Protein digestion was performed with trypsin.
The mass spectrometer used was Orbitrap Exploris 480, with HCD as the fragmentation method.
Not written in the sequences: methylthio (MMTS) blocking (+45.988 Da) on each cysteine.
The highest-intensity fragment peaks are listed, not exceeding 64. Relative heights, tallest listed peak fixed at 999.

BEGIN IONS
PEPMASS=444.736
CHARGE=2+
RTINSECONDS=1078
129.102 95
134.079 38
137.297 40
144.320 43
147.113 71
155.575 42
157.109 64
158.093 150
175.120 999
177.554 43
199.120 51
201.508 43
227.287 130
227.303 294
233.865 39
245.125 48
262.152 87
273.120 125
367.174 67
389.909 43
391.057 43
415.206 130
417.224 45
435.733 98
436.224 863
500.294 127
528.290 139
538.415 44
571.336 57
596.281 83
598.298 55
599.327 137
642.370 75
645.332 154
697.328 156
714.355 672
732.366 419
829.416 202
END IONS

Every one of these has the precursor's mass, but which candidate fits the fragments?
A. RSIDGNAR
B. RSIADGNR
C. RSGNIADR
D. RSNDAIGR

C (RSGNIADR). b and y ions matched: 5 for A, 4 for B, 7 for C and 4 for D.

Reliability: 0.99
Assigned peaks:
* 175.120 = y1
* 645.332 = y6
* 732.366 = y7
* 415.206 = b4
* 528.290 = b5
* 599.327 = b6
* 714.355 = b7
* 157.109 = y1-H2O
* 158.093 = y1-NH3
* 273.120 = y2-NH3
* 697.328 = b7-NH3
* 500.294 = a5
* 571.336 = a6
* 435.733 = parent-H2O 2+
* 436.224 = parent-NH3 2+